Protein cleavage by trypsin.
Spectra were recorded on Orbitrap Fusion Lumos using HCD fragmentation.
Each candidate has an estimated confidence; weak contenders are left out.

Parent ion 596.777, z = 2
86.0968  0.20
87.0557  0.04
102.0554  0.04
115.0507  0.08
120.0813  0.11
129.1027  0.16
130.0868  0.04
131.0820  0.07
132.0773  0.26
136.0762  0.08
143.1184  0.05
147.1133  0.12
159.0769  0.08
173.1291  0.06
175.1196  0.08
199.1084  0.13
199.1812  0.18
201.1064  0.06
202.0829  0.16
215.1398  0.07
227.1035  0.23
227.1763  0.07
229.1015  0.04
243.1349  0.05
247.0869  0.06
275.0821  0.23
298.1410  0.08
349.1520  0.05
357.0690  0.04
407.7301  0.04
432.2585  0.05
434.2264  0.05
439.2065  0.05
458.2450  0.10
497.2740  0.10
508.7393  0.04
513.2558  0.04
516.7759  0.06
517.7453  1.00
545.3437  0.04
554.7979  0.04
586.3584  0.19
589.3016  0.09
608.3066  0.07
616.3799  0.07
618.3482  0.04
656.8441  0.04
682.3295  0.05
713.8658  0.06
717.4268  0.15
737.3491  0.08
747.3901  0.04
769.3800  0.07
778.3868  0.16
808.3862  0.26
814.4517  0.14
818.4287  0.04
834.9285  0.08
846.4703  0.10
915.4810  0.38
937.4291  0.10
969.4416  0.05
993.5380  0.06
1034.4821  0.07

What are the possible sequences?
ASPEAEANFEK
Match probability: 99%

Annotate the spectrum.
y1 = 147.1133, y5 = 608.3066, y6 = 737.3491, y7 = 808.3862, y8 = 937.4291, y9 = 1034.4821, y9^2 = 517.7453, b2 = 159.0769, y1-H2O = 129.1027, y1-NH3 = 130.0868, y9-H2O^2 = 508.7393, a2 = 131.0820, int. PEA = 298.1410, immonium N = 87.0557, immonium E = 102.0554, immonium F = 120.0813

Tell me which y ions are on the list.
y1, y5, y6, y7, y8 and y9.

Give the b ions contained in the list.
b2.

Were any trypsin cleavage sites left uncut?
Count: 0.